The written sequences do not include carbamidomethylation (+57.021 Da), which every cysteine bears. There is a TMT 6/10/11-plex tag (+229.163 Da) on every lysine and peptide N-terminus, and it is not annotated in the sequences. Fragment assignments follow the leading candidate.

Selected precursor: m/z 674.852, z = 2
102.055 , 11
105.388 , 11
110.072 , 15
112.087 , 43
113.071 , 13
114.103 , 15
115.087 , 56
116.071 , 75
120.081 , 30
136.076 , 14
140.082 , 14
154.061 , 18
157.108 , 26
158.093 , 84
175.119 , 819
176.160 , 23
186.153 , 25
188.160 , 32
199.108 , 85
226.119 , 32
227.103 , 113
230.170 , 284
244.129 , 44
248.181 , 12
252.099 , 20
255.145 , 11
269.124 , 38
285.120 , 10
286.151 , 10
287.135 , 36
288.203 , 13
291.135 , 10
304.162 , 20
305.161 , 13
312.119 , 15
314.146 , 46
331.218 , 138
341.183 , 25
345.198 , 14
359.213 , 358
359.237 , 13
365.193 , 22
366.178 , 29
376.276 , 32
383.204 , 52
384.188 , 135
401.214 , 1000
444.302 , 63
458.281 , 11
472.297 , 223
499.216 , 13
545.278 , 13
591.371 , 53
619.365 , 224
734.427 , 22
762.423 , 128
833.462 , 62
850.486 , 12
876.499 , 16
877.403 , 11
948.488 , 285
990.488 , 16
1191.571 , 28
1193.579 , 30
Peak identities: y1 at 175.119 | y2 at 304.162 | y3 at 401.214 | y7 at 877.403 | y8 at 990.488 | b1 at 359.213 | b2 at 472.297 | b3 at 619.365 | b4 at 762.423 | b5 at 833.462 | b6 at 948.488 | y1-H2O at 157.108 | y1-NH3 at 158.093 | y2-H2O at 286.151 | y2-NH3 at 287.135 | y3-H2O at 383.204 | y3-NH3 at 384.188 | y4-NH3 at 499.216 | a1 at 331.218 | a2 at 444.302 | a3 at 591.371 | a4 at 734.427 | int PE-CO at 199.108 | int PE at 227.103 | int FE[+14.0157] at 291.135 | immonium E at 102.055 | immonium R-NH3 at 112.087 | immonium F at 120.081 | tag ion at 230.170
What it could be:
* ELFE[+14.0157]ADPER: 90%
Formula: C57[13C]4H94N13[15N]O20
Bond coverage: 8 of 8
Precursor neutral mass: 1347.689 Da

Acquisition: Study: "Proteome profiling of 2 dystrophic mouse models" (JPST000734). The sample material stems from Mus musculus. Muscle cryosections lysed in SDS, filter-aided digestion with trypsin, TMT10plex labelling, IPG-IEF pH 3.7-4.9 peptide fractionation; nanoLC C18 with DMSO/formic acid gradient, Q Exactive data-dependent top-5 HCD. The sample: strain: C57BL/6 background; material: tibialis anterior muscle; health: mixed: healthy and Duchenne muscular dystrophy models; time: 16 weeks of age; multiplexed genotypes: wild type, mdx, mdx52 (3 mice each); fraction: IEF fraction 21. Proteins were subjected to digestion with trypsin. Which instrument and fragmentation? Q Exactive and HCD.